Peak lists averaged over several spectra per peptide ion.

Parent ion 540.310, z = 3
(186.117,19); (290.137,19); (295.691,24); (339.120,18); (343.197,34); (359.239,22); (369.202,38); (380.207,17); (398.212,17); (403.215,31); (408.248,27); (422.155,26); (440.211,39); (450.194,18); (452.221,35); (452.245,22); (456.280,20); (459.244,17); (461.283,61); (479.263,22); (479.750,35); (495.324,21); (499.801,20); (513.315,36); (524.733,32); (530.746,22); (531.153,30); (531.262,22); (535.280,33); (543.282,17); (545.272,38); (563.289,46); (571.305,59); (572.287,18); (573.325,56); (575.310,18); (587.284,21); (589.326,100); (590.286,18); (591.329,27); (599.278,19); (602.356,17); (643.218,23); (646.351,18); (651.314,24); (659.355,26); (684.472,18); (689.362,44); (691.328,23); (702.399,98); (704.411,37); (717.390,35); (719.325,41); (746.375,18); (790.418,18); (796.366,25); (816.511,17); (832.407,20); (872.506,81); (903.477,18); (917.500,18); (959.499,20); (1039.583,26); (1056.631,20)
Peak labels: 359.239 y3 +AIR; 589.326 y5 +ET; 702.399 y6 +L; 408.248 y7^2 +L; 872.506 y8 +G; 1056.631 y10 +LA; 563.289 b5; 917.500 b9; 571.305 y5-H2O; 572.287 y5-NH3; 343.197 y6-NH3^2; 1039.583 y10-NH3; 545.272 b5-H2O; 535.280 a5; 450.194 int SSFQ
Proposed peptides:
1. ISSFQLAGLLETAIR	very likely
Mods: none

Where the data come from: The specimen is from Zea mays. Peptides were fragmented with CID.